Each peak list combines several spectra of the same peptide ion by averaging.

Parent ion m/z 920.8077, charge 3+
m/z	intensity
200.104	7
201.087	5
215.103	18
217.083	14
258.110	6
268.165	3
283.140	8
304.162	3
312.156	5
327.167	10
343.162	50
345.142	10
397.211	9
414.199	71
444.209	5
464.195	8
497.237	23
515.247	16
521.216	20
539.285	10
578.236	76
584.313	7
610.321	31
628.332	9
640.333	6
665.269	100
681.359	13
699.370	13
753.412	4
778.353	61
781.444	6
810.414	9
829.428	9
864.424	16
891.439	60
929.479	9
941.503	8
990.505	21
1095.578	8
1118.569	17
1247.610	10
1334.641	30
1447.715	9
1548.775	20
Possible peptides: {"DVQATLAELTAVTISEQVLLSGGC[Carbamidomethyl]ER": "99%"}
PTMs: carbamidomethylation on C24; Intensity explained: 87%; Backbone bonds with an ion: 20 of 25; Protein: Anhydro-N-acetylmuramic acid kinase (anmK, P77570); Residues: 265-290; Residues the ladder does not order: D1-V2, E8-L9, T10-V12, E25-R26
Assigned peaks: 304.162 = y2; 464.195 = y3; 521.216 = y4; 578.236 = y5; 665.269 = y6; 778.353 = y7; 891.439 = y8; 990.505 = y9; 1118.569 = y10; 1247.610 = y11; 1334.641 = y12; 1447.715 = y13; 1548.775 = y14; 215.103 = b2; 343.162 = b3; 414.199 = b4; 515.247 = b5; 628.332 = b6; 699.370 = b7; 941.503 = b9; 497.237 = b5-H2O; 610.321 = b6-H2O; 681.359 = b7-H2O; 1095.578 = b11-H2O; 200.104 = QA internal; 201.087 = AE internal; 217.083 = SE internal; 258.110 = EQ internal; 345.142 = SEQ internal; 444.209 = SEQV internal

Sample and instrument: The sample under study is from Escherichia coli. Fragmentation | HCD.